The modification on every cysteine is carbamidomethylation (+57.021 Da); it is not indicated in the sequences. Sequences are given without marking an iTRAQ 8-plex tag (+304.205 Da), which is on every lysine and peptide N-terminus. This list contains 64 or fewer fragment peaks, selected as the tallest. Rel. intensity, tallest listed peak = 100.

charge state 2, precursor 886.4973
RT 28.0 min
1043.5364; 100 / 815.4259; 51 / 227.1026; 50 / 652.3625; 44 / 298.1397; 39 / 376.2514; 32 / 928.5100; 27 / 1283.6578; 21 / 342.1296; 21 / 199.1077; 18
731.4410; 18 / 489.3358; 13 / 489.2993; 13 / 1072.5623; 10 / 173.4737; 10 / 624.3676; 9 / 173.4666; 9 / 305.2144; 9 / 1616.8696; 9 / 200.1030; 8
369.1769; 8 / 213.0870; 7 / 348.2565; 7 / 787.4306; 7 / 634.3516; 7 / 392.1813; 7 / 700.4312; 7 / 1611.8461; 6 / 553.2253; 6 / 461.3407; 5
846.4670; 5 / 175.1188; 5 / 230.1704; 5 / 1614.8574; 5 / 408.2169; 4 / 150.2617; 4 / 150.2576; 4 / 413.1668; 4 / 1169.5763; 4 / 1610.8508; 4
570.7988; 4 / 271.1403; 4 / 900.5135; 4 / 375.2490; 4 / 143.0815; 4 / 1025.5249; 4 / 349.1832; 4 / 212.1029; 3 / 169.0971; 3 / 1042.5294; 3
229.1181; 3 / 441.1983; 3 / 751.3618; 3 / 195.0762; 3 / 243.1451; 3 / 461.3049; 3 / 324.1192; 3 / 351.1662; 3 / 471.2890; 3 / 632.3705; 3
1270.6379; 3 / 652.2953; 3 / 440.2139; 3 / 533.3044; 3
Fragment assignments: 175.1188 (y_1 +R) | 349.1832 (y_3 +SS) | 533.3044 (y_5 +AI) | 632.3705 (y_6 +V) | 731.4410 (y_7 +V) | 846.4670 (y_8 +D) | 1072.5623 (y_10 +PE) | 1283.6578 (y_12 +PN) | 376.2514 (b_1 +A) | 489.3358 (b_2 +I) | 700.4312 (b_4 +PN) | 1169.5763 (y_11-NH3) | 348.2565 (a_1) | 461.3407 (a_2) | 305.2144 (whole tag)
Best candidate: AIPNPEDVVAISSR (0.99)
Modified residues: only the fixed ones; Elemental formula: C70[13C]7H130N21[15N]O25; Theoretical neutral mass: 1770.9783 Da; Bonds covered: 9 of 13; Termini: one end was not made by the enzyme; Order not fixed by the main ion series: P3-N4, P5-E6, A10-I11

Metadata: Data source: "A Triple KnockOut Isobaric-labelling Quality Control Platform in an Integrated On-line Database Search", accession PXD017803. Organism of origin: Saccharomyces cerevisiae. Enzymatic digestion was performed using trypsin. The experiment used HCD for fragmentation.